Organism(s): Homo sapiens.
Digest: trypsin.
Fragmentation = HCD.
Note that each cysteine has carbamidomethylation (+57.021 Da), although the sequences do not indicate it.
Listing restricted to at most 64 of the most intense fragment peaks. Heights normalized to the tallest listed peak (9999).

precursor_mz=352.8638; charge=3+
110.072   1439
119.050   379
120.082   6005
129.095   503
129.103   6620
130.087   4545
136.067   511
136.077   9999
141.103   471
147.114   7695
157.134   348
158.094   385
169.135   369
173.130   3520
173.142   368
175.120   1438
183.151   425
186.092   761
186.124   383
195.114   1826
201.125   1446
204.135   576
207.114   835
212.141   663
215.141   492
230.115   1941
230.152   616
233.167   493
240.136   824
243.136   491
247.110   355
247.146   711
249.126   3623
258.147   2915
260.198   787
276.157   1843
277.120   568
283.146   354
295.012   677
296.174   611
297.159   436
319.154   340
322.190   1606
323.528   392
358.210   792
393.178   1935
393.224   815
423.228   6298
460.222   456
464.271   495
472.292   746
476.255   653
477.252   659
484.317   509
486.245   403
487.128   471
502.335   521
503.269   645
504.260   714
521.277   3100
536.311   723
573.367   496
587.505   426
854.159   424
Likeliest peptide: KTQYLFEK
Probability: 0.99
Formula: C50H77N11O14 | Calculated mass: 1055.5651 Da | Precursor mass error: +4.2 ppm | Matched intensity: 65% | Taxon: Homo sapiens | Stretches of unproven order: K1-T2
Fragment matches: 136.077 immonium Y, 147.114 y1, 129.103 y1-H2O, 423.228 y3, 120.082 immonium F, 130.087 y1-NH3, 249.126 int(FE-CO), 521.277 b4, 258.147 y2-H2O, 230.115 int(TQ), 393.178 int(TQY), 276.157 y2, 358.210 b3, 536.311 y4, 212.141 b2-H2O, 503.269 b4-H2O, 230.152 b2, 277.120 int(FE)